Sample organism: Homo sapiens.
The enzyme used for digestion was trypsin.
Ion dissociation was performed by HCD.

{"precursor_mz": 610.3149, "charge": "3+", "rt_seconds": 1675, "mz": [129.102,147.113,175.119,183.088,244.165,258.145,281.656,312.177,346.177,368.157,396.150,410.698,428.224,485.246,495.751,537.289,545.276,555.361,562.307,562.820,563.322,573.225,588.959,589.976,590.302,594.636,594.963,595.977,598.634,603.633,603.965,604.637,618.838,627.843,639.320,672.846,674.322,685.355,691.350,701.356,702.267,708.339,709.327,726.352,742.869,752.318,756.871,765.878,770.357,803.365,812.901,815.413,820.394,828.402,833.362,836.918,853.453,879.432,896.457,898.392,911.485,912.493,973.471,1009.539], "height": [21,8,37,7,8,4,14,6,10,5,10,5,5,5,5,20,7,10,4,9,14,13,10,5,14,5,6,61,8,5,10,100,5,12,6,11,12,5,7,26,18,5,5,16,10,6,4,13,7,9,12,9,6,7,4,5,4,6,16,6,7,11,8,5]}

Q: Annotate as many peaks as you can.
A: y1 +R = 175.119, y5 = 562.307, y5++ = 281.656, y6 +E = 691.350, y6++ = 346.177, y7 +E = 820.394, y7++ = 410.698, y9++ +GL = 495.751, y13++ = 672.846, y14++ +G = 701.356, y15++ +E = 765.878, y16++ +V = 815.413, b3 +(+43.01)-RVE = 428.224, b4 +G = 485.246, b6 +PG = 639.320, b7 +S = 726.352, b9 +LG = 896.457, b10 +L = 1009.539, y5-NH3 = 545.276, y6-NH3 = 674.322, y7-NH3 = 803.365, y9-NH3 = 973.471, y15-H2O++ = 756.871, b7-H2O = 708.339, b7-NH3 = 709.327, b9-NH3 = 879.432, parent-NH3+++ = 604.637, internal-GSL = 258.145

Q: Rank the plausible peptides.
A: (+43.01)-RVEGPGSLGLEESGSRR (confidence 0.99)

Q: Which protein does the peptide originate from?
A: Nuclear inhibitor of protein phosphatase 1 (PPP1R8, Q12972), residues 237 to 253.

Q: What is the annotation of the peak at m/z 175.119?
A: Peak at m/z 175.119, assigned y1: the last residue (R), charge 1+.